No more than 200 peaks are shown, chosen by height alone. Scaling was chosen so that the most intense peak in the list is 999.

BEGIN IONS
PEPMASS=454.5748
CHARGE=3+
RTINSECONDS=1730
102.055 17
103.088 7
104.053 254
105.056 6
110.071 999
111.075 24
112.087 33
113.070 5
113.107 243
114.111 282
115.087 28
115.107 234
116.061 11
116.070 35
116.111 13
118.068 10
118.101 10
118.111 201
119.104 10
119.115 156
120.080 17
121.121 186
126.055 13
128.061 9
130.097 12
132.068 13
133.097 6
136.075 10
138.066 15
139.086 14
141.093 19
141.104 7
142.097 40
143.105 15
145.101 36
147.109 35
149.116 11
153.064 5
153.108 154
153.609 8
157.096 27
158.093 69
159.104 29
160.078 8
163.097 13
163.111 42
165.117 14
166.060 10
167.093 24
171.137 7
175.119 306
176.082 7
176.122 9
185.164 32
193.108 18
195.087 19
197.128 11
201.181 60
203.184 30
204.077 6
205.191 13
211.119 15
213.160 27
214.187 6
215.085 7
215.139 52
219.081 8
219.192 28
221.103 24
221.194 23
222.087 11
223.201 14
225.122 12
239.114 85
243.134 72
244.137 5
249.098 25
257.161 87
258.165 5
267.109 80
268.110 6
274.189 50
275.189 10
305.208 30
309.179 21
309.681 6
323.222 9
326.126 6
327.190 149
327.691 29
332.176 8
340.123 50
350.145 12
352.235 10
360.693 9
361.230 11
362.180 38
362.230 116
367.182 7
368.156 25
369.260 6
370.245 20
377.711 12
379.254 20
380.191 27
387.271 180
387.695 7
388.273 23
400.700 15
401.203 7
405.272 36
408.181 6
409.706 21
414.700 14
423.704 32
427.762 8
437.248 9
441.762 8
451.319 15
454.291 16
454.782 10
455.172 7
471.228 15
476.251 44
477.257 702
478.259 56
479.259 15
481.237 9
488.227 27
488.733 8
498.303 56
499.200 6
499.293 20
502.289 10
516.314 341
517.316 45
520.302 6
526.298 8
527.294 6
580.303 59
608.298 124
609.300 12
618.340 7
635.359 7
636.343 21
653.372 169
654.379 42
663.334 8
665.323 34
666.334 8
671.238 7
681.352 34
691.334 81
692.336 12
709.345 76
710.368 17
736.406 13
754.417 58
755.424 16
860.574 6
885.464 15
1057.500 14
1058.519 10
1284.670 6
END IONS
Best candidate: (itraq8)-GDMTHELVR - secure, 99%
Error: -3.7 ppm; Share of listed intensity explained: 80%; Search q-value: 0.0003; Residues the ladder does not order: none
Identified fragments:
mz,ion
102.055,immonium E
104.053,immonium M
105.056,immonium M isotope
110.071,immonium H
111.075,immonium H isotope
112.087,immonium R-NH3
113.107,reporter ion
114.111,reporter ion
115.107,reporter ion
116.111,reporter ion
118.101,reporter ion
118.111,reporter ion
119.104,reporter ion
119.115,reporter ion
121.121,reporter ion
158.093,y1-NH3
175.119,y1
176.122,y1 isotope
185.164,internal LV-CO
211.119,internal TH-CO
213.160,internal LV
215.139,internal EL-CO
221.103,internal TH-H2O
225.122,internal EL-H2O
239.114,internal TH
243.134,internal EL
244.137,internal EL isotope
249.098,internal HE-H2O
257.161,y2-NH3
258.165,y2-NH3 isotope
267.109,internal HE
268.110,internal HE isotope
274.189,y2
327.190,y5++
327.691,y5++ isotope
350.145,internal THE-H2O
362.180,internal HEL-H2O
362.230,b1
368.156,internal THE
369.260,y3-H2O
370.245,y3-NH3
377.711,y6++
380.191,internal HEL
387.271,y3
388.273,y3 isotope
414.700,b5-H2O++
423.704,b5++
477.257,b2
478.259,b2 isotope
479.259,internal HELV
481.237,internal THEL
488.227,b6++
488.733,b6++ isotope
498.303,y4-H2O
499.293,y4-NH3
516.314,y4
517.316,y4 isotope
580.303,a3
608.298,b3
609.300,b3 isotope
635.359,y5-H2O
636.343,y5-NH3
653.372,y5
654.379,y5 isotope
681.352,a4
691.334,b4-H2O
692.336,b4-H2O isotope
709.345,b4
736.406,y6-H2O
754.417,y6
755.424,y6 isotope
885.464,y7

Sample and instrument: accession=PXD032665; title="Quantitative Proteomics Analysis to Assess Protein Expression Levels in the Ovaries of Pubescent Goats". The sample originates from Capra hircus. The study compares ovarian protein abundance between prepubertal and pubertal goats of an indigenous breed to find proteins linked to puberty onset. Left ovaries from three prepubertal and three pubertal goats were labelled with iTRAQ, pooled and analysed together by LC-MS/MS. Proteolysis: trypsin. Spectra from Q Exactive HF.